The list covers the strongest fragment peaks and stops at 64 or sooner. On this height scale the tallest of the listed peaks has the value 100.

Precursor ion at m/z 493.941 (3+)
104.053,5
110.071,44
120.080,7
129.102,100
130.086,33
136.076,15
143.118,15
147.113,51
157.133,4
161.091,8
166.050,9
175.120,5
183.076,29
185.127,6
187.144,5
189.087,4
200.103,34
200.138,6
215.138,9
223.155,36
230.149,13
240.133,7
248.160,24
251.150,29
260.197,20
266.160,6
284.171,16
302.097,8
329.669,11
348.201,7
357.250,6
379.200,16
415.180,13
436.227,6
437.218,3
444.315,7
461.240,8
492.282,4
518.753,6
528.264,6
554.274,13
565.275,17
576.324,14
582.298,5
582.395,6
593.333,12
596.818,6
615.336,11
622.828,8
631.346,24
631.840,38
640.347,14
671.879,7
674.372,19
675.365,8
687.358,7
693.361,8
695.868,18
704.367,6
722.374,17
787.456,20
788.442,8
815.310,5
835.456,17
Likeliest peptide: HIANEKIDDAIIK
How sure: 0.99
Formula: C65H110N18O21
Bonds covered: 11 of 12
Source protein: Uncharacterized protein (A0A7M7Q3P4)
Location: 154-166
Species: Nasonia vitripennis
Order not fixed by the main ion series: A3-N4
Peak annotations:
110.071	immonium H
129.102	y1-H2O
130.086	y1-NH3
147.113	y1
187.144	y3(2+)
223.155	a2
251.150	b2
260.197	y2
302.097	internal DDA
415.180	internal IDDA
436.227	b4
444.315	y4
461.240	b8(2+)
518.753	b9(2+)
554.274	b10(2+)
565.275	b5
615.336	y11(2+)
671.879	y12(2+)
674.372	y6
675.365	b6-H2O
693.361	b6
787.456	y7
788.442	b7-H2O

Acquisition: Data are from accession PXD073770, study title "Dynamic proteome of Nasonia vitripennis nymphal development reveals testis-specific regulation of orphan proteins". Source species: Nasonia vitripennis. Digestion: trypsin. These spectra were measured on Q Exactive HF.